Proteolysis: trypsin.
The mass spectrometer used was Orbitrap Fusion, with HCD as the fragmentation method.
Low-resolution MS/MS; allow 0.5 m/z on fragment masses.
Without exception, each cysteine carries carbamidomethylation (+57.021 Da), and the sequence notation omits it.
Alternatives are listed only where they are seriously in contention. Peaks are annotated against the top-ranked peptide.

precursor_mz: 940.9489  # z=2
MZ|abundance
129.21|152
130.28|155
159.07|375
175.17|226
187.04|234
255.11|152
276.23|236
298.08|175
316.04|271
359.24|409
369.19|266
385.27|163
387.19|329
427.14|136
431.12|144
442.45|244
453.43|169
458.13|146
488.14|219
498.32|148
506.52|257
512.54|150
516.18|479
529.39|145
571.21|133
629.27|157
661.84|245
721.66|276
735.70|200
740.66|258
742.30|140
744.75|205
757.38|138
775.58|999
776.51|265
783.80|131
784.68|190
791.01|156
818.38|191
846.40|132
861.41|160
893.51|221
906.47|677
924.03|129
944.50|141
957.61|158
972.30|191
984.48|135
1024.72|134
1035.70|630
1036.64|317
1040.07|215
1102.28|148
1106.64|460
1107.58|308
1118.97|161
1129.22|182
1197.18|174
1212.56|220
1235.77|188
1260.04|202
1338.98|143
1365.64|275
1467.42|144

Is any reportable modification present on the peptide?
No, none.

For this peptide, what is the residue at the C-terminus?
R, that is, arginine.

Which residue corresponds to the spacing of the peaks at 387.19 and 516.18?
The residue matching the gap of 128.99 is glutamate (E), residue mass 129.04.

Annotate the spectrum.
159.07 = a2; 175.17 = y1; 187.04 = b2; 298.08 = b3-H2O; 316.04 = b3; 359.24 = y3; 369.19 = b4-H2O; 387.19 = b4; 488.14 = a5 or y4-H2O; 498.32 = b5-H2O; 506.52 = y4; 516.18 = b5; 629.27 = b6-H2O; 757.38 = b7-H2O or y7-H2O; 775.58 = y7; 776.51 = y7 iso1; 846.40 = b8; 906.47 = y8; 1035.70 = y9; 1036.64 = y9 iso1; 1106.64 = y10; 1107.58 = y10 iso1; 1365.64 = y12

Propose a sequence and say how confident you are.
1) SVEAEMQAEMPTAFIAR 0.99

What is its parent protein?
MBL fold metallo-hydrolase (BK022_16430, A0A1S1P440), residues 259 to 275; it is shared, with other genes numbering 1.

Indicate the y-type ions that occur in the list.
y1, y3, y4, y7, y8, y9, y10 and y12.